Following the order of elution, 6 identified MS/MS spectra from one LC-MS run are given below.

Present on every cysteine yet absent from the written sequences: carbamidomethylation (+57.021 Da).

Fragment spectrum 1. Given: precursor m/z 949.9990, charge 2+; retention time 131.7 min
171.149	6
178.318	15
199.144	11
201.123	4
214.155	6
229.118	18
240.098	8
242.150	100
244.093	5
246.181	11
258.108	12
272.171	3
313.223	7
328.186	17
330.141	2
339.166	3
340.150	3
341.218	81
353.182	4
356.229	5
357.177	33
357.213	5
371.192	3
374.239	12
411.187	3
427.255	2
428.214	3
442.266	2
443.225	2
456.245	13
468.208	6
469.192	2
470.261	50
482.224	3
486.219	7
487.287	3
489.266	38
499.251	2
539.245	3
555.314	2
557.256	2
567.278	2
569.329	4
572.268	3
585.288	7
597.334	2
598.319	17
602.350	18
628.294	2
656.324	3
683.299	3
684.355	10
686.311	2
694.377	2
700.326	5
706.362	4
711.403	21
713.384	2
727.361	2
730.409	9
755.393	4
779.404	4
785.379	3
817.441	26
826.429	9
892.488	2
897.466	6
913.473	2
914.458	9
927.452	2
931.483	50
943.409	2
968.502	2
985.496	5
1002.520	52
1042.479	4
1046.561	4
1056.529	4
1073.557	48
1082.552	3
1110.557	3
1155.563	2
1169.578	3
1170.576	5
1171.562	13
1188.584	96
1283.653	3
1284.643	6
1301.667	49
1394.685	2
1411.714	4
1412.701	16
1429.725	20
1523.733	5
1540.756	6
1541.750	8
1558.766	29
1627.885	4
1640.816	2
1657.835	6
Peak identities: y2 = 246.181 | y3 = 374.239 | y4 = 489.266 | y5 = 602.350 | y6 = 730.409 | y7 = 817.441 | y8 = 931.483 | y9 = 1002.520 | y10 = 1073.557 | y11 = 1188.584 | y12 = 1301.667 | y13 = 1429.725 | y14 = 1558.766 | y15 = 1657.835 | b2 = 242.150 | b3 = 341.218 | b4 = 470.261 | b5 = 598.319 | b6 = 711.403 | b7 = 826.429 | b8 = 897.466 | b9 = 968.502 | b10 = 1082.552 | b11 = 1169.578 | y3-H2O = 356.229 | y3-NH3 = 357.213 | y6-NH3 = 713.384 | y8-H2O = 913.473 | y8-NH3 = 914.458 | y9-NH3 = 985.496 | y10-NH3 = 1056.529 | y11-H2O = 1170.576 | y11-NH3 = 1171.562 | y12-H2O = 1283.653 | y12-NH3 = 1284.643 | y13-H2O = 1411.714 | y13-NH3 = 1412.701 | y13-H2O^2 = 706.362 | y14-H2O = 1540.756 | y14-NH3 = 1541.750 | y15-NH3 = 1640.816 | b6-NH3 = 694.377 | a2 = 214.155 | a3 = 313.223 | a4 = 442.266 | int VV-CO = 171.149 | int VV = 199.144 | int VE-CO = 201.123 | int VE = 229.118 | int EQ-H2O = 240.098 | int DQ = 244.093 | int EQ = 258.108 | int VVE = 328.186 | int NSQ = 330.141 | int VEQ-H2O = 339.166 | int EQL-H2O = 353.182 | int VEQ = 357.177 | int EQL = 371.192 | int QLDA = 428.214 | int NSQI = 443.225 | int VVEQ = 456.245 | int EQLD = 486.219
Suggested sequence: (+43.01)-VVVEQLDAANSQIDQVK [0.85]
Bond coverage: 14 of 16

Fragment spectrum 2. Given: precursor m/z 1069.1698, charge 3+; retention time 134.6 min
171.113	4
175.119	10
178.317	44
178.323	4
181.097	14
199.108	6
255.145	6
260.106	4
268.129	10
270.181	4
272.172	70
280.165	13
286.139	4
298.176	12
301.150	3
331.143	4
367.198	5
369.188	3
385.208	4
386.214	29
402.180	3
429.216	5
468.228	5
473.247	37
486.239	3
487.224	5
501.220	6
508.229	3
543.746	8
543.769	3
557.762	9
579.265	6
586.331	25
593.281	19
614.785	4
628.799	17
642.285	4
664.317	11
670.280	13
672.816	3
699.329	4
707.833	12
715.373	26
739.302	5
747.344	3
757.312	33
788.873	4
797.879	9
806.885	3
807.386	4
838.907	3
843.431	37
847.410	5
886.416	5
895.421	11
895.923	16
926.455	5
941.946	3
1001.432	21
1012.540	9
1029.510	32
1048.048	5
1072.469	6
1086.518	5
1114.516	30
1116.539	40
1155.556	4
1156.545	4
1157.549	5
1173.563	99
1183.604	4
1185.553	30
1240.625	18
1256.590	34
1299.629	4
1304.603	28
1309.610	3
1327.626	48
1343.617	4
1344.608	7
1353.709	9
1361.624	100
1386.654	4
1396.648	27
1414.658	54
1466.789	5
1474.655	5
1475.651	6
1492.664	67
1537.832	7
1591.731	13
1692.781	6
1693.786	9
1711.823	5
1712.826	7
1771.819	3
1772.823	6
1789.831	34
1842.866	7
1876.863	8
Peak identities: y1 = 175.119 | y2 = 272.172 | y3 = 386.214 | y4 = 473.247 | y5 = 586.331 | y6 = 715.373 | y7 = 843.431 | y8 = 1029.510 | y9 = 1116.539 | y10 = 1173.563 | y11 = 1304.603 | y12 = 1361.624 | y13 = 1492.664 | y14 = 1591.731 | y15 = 1692.781 | y16 = 1789.831 | y16^2 = 895.421 | y17 = 1876.863 | b2 = 260.106 | b3 = 331.143 | b4 = 402.180 | b6 = 670.280 | b7 = 757.312 | b9 = 1001.432 | b9^2 = 501.220 | b10 = 1114.516 | b10^2 = 557.762 | b11 = 1185.553 | b11^2 = 593.281 | b12 = 1256.590 | b12^2 = 628.799 | b13 = 1327.626 | b13^2 = 664.317 | b14 = 1414.658 | b14^2 = 707.833 | b16^2 = 806.885 | b17 = 1711.823 | b18 = 1842.866 | y2-NH3 = 255.145 | y3-NH3 = 369.188 | y10-H2O = 1155.556 | y10-NH3 = 1156.545 | y12-H2O = 1343.617 | y12-NH3 = 1344.608 | y13-H2O = 1474.655 | y13-NH3 = 1475.651 | y16-H2O = 1771.819 | y16-H2O^2 = 886.416 | b7-H2O = 739.302 | b14-H2O = 1396.648 | b16-H2O^2 = 797.879 | b17-H2O^2 = 847.410 | a6 = 642.285 | a10 = 1086.518 | a13 = 1299.629 | int PT-CO = 171.113 | int PT-H2O = 181.097 | int PT = 199.108 | int SPT-H2O = 268.129 | int PTV-H2O = 280.165 | int SPT = 286.139 | int PTV = 298.176 | int AAAS = 301.150 | int SPTV = 385.208 | int PTVM = 429.216 | int PTVMG = 486.239 | b16^2 13C = 807.386 | y16^2 13C = 895.923 | y10-NH3 13C = 1157.549 | y15 13C = 1693.786 | b17 13C = 1712.826 | y16-H2O 13C = 1772.823
Suggested sequence: VCAAMHSPFIAAASPTVMGMGSWQELSNPR picked at isotope +2 [0.99]
Bond coverage: 26 of 29

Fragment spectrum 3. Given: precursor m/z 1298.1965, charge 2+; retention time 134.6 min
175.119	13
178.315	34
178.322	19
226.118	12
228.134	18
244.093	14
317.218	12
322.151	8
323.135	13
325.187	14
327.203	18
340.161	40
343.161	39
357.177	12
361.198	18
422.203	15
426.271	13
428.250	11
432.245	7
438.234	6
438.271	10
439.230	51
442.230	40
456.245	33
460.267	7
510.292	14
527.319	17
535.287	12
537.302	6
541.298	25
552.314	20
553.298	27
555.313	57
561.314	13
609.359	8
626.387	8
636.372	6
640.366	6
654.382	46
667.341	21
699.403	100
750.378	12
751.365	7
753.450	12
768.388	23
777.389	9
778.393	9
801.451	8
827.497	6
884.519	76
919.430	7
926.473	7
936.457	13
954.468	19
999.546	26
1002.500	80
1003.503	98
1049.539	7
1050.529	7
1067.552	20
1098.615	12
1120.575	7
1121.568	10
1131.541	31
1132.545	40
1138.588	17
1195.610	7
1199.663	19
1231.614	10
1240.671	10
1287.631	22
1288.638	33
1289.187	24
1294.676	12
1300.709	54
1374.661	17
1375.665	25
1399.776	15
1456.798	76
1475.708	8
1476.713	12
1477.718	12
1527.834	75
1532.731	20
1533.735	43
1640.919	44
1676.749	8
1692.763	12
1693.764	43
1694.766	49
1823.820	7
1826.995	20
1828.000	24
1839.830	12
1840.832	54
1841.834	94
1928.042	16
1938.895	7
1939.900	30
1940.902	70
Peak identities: y3 = 317.218 | y4 = 432.245 | y7 = 699.403 | y8 = 827.497 | y9 = 884.519 | y10 = 999.546 | y11 = 1098.615 | y12 = 1199.663 | y13 = 1300.709 | y14 = 1399.776 | y15 = 1456.798 | y16 = 1527.834 | y17 = 1640.919 | y18 = 1826.995 | y19 = 1928.042 | y24^2 = 1240.671 | b3 = 340.161 | b4 = 439.230 | b5 = 552.314 | b6 = 667.341 | b7 = 768.388 | b8 = 954.468 | b9 = 1067.552 | b10 = 1138.588 | b11 = 1195.610 | b12 = 1294.676 | y5-H2O = 527.319 | b3-H2O = 322.151 | b3-NH3 = 323.135 | b4-NH3 = 422.203 | b5-NH3 = 535.287 | b7-H2O = 750.378 | b7-NH3 = 751.365 | b8-H2O = 936.457 | b9-H2O = 1049.539 | b9-NH3 = 1050.529 | b10-H2O = 1120.575 | b10-NH3 = 1121.568 | a8 = 926.473 | p-NH3^2 = 1289.187 | int AGV = 228.134 | int PQV = 325.187 | int GLDA = 357.177 | int PQVL = 438.271 | int QVLD = 456.245 | int PQVLD = 553.298 | y18 13C = 1828.000
Suggested sequence: NPQVLDTWLAGVTTVDGKPGLDAVK picked at isotope +1 [0.99]
Bond coverage: 19 of 24

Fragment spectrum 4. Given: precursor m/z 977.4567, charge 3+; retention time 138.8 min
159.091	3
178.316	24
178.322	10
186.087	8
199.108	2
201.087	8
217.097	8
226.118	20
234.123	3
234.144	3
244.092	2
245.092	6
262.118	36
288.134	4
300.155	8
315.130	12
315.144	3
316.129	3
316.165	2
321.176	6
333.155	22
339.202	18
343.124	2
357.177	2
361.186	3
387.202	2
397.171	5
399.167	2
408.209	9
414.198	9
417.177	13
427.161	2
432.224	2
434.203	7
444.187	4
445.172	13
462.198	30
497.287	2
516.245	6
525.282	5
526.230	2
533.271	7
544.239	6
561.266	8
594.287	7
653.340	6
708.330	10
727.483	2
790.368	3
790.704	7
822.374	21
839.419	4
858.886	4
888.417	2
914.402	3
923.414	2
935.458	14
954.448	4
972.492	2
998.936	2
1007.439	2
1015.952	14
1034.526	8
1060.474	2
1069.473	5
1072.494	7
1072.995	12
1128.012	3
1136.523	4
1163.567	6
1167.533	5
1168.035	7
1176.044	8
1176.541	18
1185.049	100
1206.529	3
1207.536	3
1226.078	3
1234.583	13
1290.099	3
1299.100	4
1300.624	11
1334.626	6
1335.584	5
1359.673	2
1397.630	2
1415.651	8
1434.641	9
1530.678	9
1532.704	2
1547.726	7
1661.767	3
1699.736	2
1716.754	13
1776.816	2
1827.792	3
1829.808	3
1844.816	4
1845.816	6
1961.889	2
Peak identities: y2 = 234.144 | y3 = 321.176 | y4 = 408.209 | y5 = 594.287 | y6 = 708.330 | y7 = 822.374 | y8 = 935.458 | y9 = 1034.526 | y10 = 1163.567 | y11 = 1300.624 | y12 = 1415.651 | y13 = 1530.678 | y14 = 1716.754 | y14^2 = 858.886 | y15 = 1844.816 | y16^2 = 1015.952 | y17^2 = 1072.494 | y18^2 = 1136.523 | y19^2 = 1185.049 | y20^2 = 1234.583 | y21^2 = 1299.100 | y22^2 = 1334.626 | b2 = 262.118 | b3 = 333.155 | b4 = 462.198 | b5 = 561.266 | y12-H2O = 1397.630 | y14-NH3 = 1699.736 | y15-NH3 = 1827.792 | y15-NH3^2 = 914.402 | y16-NH3^2 = 1007.439 | y18-NH3^2 = 1128.012 | y19-H2O^2 = 1176.044 | y19-NH3^2 = 1176.541 | y20-NH3^2 = 1226.078 | y21-H2O^2 = 1290.099 | b2-NH3 = 245.092 | b3-H2O = 315.144 | b3-NH3 = 316.129 | b4-H2O = 444.187 | b4-NH3 = 445.172 | b5-NH3 = 544.239 | a2 = 234.123 | a4 = 434.203 | a5 = 533.271 | int NA = 186.087 | int AE = 201.087 | int PQ = 226.118 | int AEV = 300.155 | int NAE = 315.130 | int PQI = 339.202 | int NAEV = 414.198 | int PQIW = 525.282 | int PQIWQ = 653.340 | int PQIWQW = 839.419 | imm(W) = 159.091 | y17^2 13C = 1072.995 | y15 13C = 1845.816
Suggested sequence: FNAEVPQIWQWDDHEVINNWSSSK picked at isotope +1 [0.99]
Bond coverage: 21 of 23

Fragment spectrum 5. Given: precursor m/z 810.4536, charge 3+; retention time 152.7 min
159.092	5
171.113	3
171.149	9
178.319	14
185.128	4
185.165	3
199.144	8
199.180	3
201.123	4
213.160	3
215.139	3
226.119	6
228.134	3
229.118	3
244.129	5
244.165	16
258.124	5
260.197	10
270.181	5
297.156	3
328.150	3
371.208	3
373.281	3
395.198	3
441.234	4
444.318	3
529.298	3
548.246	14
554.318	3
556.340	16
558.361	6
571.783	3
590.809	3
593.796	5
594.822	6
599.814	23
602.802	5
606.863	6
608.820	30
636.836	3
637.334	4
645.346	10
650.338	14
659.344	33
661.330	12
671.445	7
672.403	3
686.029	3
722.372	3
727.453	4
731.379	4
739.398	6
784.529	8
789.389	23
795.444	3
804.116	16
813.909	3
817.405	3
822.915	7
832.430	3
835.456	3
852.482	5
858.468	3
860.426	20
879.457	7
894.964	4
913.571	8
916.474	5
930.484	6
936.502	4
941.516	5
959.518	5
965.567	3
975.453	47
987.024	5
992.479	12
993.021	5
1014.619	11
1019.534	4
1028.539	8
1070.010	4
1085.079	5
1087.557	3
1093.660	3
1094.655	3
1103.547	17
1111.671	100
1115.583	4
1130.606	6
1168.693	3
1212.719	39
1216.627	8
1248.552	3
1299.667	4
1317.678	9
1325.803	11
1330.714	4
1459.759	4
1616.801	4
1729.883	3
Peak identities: y2 = 260.197 | y3 = 373.281 | y4 = 444.318 | y5 = 558.361 | y6 = 671.445 | y7 = 784.529 | y8 = 913.571 | y9 = 1014.619 | y10 = 1111.671 | y10^2 = 556.340 | y11 = 1212.719 | y11^2 = 606.863 | y12 = 1325.803 | y13^2 = 727.453 | b4 = 548.246 | b5 = 661.330 | b6 = 789.389 | b6^2 = 395.198 | b7 = 860.426 | b8 = 975.453 | b9 = 1103.547 | b10 = 1216.627 | b10^2 = 608.820 | b11 = 1317.678 | b11^2 = 659.344 | b14^2 = 822.915 | b15^2 = 879.457 | b17^2 = 993.021 | b18^2 = 1028.539 | b19^2 = 1085.079 | y10-H2O = 1093.660 | y10-NH3 = 1094.655 | b10-H2O^2 = 599.814 | b11-H2O = 1299.667 | b11-H2O^2 = 650.338 | b14-H2O^2 = 813.909 | b18-H2O^2 = 1019.534 | a7 = 832.430 | p-H2O^3 = 804.116 | int AL = 185.128 | int DI-CO = 201.123 | int LT = 215.139 | int LN = 228.134 | int DI = 229.118 | int DK = 244.129 | int PTE = 328.150 | int PTEL = 441.234 | int PTELL = 554.318
Suggested sequence: ERFDIQADKLTPTELLNALLK picked at isotope +1 [0.98]
Bond coverage: 16 of 20

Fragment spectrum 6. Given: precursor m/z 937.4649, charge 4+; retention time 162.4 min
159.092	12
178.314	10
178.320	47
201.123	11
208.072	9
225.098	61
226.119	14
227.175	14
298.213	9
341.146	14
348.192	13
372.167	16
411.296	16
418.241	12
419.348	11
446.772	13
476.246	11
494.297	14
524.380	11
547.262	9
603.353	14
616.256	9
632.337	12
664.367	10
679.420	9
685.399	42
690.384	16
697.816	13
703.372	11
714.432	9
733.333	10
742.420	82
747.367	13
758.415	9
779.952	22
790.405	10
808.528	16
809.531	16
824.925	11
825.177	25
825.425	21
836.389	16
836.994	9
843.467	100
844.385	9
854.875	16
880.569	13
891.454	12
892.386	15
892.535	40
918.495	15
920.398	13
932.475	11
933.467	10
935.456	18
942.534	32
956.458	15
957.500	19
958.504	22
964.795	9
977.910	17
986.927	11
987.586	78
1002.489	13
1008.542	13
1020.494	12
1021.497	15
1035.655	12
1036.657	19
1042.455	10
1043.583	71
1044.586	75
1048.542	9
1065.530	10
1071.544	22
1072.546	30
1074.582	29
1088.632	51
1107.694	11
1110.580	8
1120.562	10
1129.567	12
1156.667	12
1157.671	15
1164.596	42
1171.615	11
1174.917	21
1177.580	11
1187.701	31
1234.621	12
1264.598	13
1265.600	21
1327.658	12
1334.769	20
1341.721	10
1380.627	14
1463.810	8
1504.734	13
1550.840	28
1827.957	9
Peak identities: y8 = 987.586 | y8^2 = 494.297 | y9 = 1088.632 | y10 = 1187.701 | y11 = 1334.769 | y12 = 1463.810 | y13 = 1550.840 | b2 = 225.098 | b3 = 372.167 | b8 = 956.458 | b9^2 = 547.262 | b11^2 = 697.816 | b12^2 = 733.333 | b14^2 = 854.875 | b15^2 = 920.398 | b16^2 = 977.910 | int FVT = 348.192 | int FQSL = 476.246 | imm(W) = 159.092
Suggested sequence: SHFQSLQQHWDANEMDKISEFVTPQLLEFLK picked at isotope +1 [0.98]
Bond coverage: 15 of 30

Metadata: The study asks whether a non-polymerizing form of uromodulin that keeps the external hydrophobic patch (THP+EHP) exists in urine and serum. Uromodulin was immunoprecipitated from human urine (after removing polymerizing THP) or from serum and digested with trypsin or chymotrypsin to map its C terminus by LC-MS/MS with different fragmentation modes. Experimental condition: organism: Homo sapiens; method: Orbitrap Fusion Lumos, trypsin digest, EThcD. Proteins were subjected to digestion with trypsin. Peptides were fragmented with HCD.